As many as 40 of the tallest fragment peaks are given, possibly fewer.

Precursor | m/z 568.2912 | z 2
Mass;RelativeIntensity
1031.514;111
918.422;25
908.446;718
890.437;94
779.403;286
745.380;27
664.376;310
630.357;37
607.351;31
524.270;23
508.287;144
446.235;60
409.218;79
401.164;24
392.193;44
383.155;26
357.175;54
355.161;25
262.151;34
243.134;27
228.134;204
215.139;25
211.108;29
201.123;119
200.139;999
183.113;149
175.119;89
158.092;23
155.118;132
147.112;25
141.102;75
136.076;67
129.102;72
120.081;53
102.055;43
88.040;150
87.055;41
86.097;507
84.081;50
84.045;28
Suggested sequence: NIEDGVVFSR
Probability: 0.99
Other candidates: -
PTMs: none | Calculated monoisotopic mass: 1134.5669 Da | Precursor error: +0.8 ppm | Backbone bonds with an ion: 8 of 9 | Species: Pseudoramibacter alactolyticus | Neutral mass: 1134.568 Da | Order not fixed by the main ion series: N1-I2
Labelled peaks: 175.119 y1+ | 262.151 y2+ | 409.218 y3+ | 508.287 y4+ | 607.351 y5+ | 664.376 y6+ | 779.403 y7+ | 908.446 y8+ | 228.134 b2+ | 357.175 b3+ | 158.092 y1-NH3+ | 392.193 y3-NH3+ | 890.437 y8-H2O+ | 211.108 b2-NH3+ | 87.055 a1+ | 200.139 a2+ | 215.139 int IE-CO | 243.134 int IE | 401.164 int EDGV | 84.045 E-H2O immonium | 86.097 L/I immonium | 88.040 D immonium | 102.055 E immonium | 120.081 F immonium

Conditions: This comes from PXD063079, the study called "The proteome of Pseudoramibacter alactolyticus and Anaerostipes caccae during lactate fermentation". The study covers Anaerostipes caccae and Pseudoramibacter alactolyticus. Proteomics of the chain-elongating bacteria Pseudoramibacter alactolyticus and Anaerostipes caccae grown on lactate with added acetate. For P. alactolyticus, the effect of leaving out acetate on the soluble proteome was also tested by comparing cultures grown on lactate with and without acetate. Sample details: material: cells; time: mid-exponential phase. Digestion of the proteins employed trypsin. Which instrument and fragmentation? Q Exactive and HCD.